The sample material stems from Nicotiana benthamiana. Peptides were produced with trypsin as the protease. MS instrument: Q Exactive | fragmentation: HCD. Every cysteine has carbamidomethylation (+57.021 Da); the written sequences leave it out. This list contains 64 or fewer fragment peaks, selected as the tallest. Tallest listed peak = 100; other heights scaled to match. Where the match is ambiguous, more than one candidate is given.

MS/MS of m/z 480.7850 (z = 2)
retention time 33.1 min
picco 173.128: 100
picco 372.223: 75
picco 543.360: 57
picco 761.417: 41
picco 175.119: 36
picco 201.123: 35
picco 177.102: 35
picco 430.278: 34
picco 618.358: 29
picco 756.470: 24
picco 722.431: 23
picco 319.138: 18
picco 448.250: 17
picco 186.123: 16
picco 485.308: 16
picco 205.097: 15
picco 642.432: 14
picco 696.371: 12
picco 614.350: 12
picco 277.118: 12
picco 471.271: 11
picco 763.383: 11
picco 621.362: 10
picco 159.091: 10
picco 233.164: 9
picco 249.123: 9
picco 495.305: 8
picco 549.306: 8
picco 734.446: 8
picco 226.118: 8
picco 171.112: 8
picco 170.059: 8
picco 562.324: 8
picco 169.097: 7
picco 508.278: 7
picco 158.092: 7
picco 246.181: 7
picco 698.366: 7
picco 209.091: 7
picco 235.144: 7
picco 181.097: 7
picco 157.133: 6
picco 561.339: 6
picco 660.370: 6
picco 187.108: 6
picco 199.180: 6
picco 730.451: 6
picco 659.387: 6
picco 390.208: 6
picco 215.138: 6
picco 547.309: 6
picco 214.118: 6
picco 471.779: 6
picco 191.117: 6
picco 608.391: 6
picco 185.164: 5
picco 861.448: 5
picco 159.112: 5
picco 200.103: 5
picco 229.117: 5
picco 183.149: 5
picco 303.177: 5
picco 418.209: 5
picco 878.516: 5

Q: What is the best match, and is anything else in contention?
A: GFNVIAIAR
Probability correct: 99%

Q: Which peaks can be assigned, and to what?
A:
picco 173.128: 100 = unknown
picco 372.223: 75 = unknown
picco 543.360: 57 = y5
picco 761.417: 41 = unknown
picco 175.119: 36 = y1
picco 201.123: 35 = unknown
picco 177.102: 35 = a2
picco 430.278: 34 = y4
picco 618.358: 29 = unknown
picco 756.470: 24 = y7
picco 722.431: 23 = unknown
picco 319.138: 18 = b3
picco 448.250: 17 = unknown
picco 186.123: 16 = unknown
picco 485.308: 16 = unknown
picco 205.097: 15 = b2
picco 642.432: 14 = y6
picco 696.371: 12 = unknown
picco 614.350: 12 = unknown
picco 277.118: 12 = unknown
picco 471.271: 11 = unknown
picco 763.383: 11 = unknown
picco 621.362: 10 = unknown
picco 159.091: 10 = unknown
picco 233.164: 9 = unknown
picco 249.123: 9 = unknown
picco 495.305: 8 = unknown
picco 549.306: 8 = unknown
picco 734.446: 8 = unknown
picco 226.118: 8 = unknown
picco 171.112: 8 = unknown
picco 170.059: 8 = unknown
picco 562.324: 8 = unknown
picco 169.097: 7 = unknown
picco 508.278: 7 = unknown
picco 158.092: 7 = y1-NH3
picco 246.181: 7 = unknown
picco 698.366: 7 = unknown
picco 209.091: 7 = unknown
picco 235.144: 7 = unknown
picco 181.097: 7 = unknown
picco 157.133: 6 = unknown
picco 561.339: 6 = unknown
picco 660.370: 6 = unknown
picco 187.108: 6 = unknown
picco 199.180: 6 = unknown
picco 730.451: 6 = unknown
picco 659.387: 6 = unknown
picco 390.208: 6 = unknown
picco 215.138: 6 = unknown
picco 547.309: 6 = unknown
picco 214.118: 6 = unknown
picco 471.779: 6 = prec-H2O++
picco 191.117: 6 = unknown
picco 608.391: 6 = unknown
picco 185.164: 5 = unknown
picco 861.448: 5 = unknown
picco 159.112: 5 = unknown
picco 200.103: 5 = unknown
picco 229.117: 5 = unknown
picco 183.149: 5 = unknown
picco 303.177: 5 = unknown
picco 418.209: 5 = b4
picco 878.516: 5 = unknown